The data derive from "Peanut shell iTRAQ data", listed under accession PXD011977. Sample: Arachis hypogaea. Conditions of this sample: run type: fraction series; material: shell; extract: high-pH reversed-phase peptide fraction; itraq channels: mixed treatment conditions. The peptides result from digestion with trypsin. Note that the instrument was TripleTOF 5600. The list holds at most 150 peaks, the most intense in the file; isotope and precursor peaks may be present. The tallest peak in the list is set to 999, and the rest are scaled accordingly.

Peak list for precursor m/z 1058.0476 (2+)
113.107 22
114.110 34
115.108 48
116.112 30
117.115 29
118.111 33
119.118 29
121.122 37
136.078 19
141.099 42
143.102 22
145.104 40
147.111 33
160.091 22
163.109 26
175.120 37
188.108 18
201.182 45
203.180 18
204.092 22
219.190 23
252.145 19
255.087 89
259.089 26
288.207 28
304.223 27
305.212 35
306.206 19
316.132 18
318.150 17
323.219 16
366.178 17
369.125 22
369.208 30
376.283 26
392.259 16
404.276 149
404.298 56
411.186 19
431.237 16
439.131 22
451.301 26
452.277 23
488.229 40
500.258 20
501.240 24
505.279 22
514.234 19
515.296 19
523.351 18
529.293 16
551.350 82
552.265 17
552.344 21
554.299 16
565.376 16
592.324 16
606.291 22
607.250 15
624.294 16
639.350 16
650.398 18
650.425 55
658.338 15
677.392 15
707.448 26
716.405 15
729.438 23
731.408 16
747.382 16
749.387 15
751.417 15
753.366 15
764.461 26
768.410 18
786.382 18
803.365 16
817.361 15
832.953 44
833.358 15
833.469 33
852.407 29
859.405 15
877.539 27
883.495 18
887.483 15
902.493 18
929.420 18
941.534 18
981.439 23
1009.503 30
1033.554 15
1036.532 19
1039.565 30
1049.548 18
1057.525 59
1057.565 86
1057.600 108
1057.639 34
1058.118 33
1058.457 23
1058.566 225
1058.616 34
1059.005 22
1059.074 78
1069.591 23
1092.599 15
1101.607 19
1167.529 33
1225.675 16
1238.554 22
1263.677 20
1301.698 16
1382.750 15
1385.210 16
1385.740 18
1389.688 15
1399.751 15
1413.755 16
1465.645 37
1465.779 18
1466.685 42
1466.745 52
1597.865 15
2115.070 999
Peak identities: 113.107 (reporter), 114.110 (reporter), 115.108 (reporter), 116.112 (reporter), 117.115 (reporter), 118.111 (reporter), 119.118 (reporter), 121.122 (reporter), 175.120 (y1), 305.212 (whole tag), 376.283 (a1), 404.276 (b1), 523.351 (a2), 551.350 (b2), 650.425 (b3), 707.448 (b4), 764.461 (b5), 852.407 (y7), 877.539 (b6), 981.439 (y8), 1049.548 (parent-NH3++), 1167.529 (y9), 1238.554 (y10), 1465.645 (y13)
Proposed peptide: [+304.2054]-VFVGGLAWETQSETMR
Certainty: 99%
Alternative assignments: -
Modified residues: an iTRAQ 8-plex tag on the N-terminus
Monoisotopic mass: 2114.0773 Da
Bond coverage: 10 of 15
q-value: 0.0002